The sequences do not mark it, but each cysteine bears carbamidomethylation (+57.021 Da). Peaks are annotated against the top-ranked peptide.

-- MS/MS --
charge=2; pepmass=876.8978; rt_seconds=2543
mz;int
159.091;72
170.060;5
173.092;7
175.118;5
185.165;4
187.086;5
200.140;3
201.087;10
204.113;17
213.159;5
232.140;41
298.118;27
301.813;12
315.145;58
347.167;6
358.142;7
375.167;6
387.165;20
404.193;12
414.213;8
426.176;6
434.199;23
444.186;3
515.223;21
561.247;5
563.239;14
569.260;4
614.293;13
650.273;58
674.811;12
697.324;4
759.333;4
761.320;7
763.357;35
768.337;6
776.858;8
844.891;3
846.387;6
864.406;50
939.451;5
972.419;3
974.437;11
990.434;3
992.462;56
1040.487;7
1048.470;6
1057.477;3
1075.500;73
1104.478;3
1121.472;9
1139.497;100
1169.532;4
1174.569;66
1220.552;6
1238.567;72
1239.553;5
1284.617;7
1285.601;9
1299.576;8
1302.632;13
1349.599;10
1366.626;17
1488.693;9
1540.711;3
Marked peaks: 175.118 y1 +R, 232.140 y2 +G, 347.167 y3 +D, 434.199 y4 +S, 563.239 y5 +E, 650.273 y6 +S, 763.357 y7 +L, 864.406 y8 +T, 992.462 y9 +Q, 1139.497 y10 +M[Oxidation], 1238.567 y11 +V, 1366.626 y12 +Q, 776.858 y13++ +W, 201.087 b2 +AE, 387.165 b3 +W, 515.223 b4 +Q, 614.293 b5 +V, 990.434 b8 +M[Oxidation]QT, 846.387 y8-H2O, 1075.500 y10-CH4SO, 561.247 y10-H2O++, 1174.569 y11-CH4SO, 1220.552 y11-H2O, 1302.632 y12-CH4SO, 1349.599 y12-NH3, 674.811 y12-H2O++, 768.337 y13-NH3++, 972.419 b8-H2O, 173.092 a2, 844.891 precursor-CH4SO++, 315.145 WQ internal, 375.167 QVM[Oxidation] internal, 414.213 WQV internal, 426.176 EWQ-H2O internal, 444.186 EWQ internal, 159.091 imm(W)
Candidate sequences:
  AEWQVM[Oxidation]QTLSESDGR: confident, 99%
Elemental formula: C72H113N21O28S | Monoisotopic mass: 1751.7785 Da | Bonds covered: 13 of 14 | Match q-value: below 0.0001 | Species: Sordaria macrospora | Observed mass: 1751.781 Da

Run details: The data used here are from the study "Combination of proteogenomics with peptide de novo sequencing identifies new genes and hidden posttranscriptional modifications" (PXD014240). The sample originates from Sordaria macrospora. Experimental condition: strain: R19027 (wild type); genotype: wild type; genome: PRJNA391581; material: mycelium; time: 7 days; medium: BMM liquid medium; method: trypsin digestion, pH 8. The enzyme used for digestion was trypsin.